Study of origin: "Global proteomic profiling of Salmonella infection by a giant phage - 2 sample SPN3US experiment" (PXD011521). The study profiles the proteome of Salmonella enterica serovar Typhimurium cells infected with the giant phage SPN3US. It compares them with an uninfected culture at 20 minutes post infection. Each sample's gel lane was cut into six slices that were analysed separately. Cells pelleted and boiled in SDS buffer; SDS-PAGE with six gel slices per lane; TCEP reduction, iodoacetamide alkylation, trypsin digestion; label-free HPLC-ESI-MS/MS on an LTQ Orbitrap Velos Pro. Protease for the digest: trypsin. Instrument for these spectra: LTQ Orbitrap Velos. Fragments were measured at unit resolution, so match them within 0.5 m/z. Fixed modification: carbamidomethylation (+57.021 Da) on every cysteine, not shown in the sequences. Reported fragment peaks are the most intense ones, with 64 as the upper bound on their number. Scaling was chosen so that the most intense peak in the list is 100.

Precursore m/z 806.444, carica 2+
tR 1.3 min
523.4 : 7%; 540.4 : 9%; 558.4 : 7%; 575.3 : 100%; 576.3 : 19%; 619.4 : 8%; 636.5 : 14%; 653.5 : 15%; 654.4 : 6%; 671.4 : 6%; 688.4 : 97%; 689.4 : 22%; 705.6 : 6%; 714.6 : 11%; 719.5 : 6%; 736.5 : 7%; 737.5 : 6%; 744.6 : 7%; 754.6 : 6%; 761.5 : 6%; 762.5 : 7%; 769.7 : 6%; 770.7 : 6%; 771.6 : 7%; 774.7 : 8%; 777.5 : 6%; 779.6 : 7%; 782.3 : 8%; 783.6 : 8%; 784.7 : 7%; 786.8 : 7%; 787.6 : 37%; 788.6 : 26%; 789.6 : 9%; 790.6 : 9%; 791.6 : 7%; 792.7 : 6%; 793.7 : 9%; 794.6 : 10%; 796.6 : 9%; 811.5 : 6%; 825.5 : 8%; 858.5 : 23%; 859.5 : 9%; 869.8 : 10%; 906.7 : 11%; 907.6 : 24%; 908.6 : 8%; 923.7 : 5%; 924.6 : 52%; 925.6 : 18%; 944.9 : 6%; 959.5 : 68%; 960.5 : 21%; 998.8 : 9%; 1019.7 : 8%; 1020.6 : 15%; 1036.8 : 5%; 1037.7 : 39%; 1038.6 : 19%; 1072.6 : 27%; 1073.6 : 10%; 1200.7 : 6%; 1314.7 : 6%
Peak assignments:
* 523.4 = b5-NH3
* 540.4 = b5
* 575.3 = y5
* 576.3 = y5 iso1
* 636.5 = b6-NH3
* 653.5 = b6
* 654.4 = b6 iso1
* 671.4 = y6-NH3
* 688.4 = y6
* 689.4 = y6 iso1
* 714.6 = y13^2+
* 736.5 = b7-H2O
* 754.6 = b7
* 787.6 = y7
* 825.5 = b8
* 858.5 = y8
* 859.5 = y8 iso1
* 906.7 = b9-H2O
* 907.6 = b9-NH3
* 908.6 = b9-NH3 iso1
* 924.6 = b9
* 925.6 = b9 iso1
* 959.5 = y9
* 960.5 = y9 iso1
* 1019.7 = b10-H2O
* 1020.6 = b10-NH3
* 1037.7 = b10
* 1038.6 = b10 iso1
* 1072.6 = y10
* 1073.6 = y10 iso1
* 1200.7 = y11
* 1314.7 = y12
Leading candidate: LALNQITAVLPDESK, 99%
Modifications: none; Chemical formula: C71H122N18O24; Intensity explained: 74%; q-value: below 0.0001; Neutral mass: 1610.873 Da; Stretches of unproven order: L1-A2, P11-K15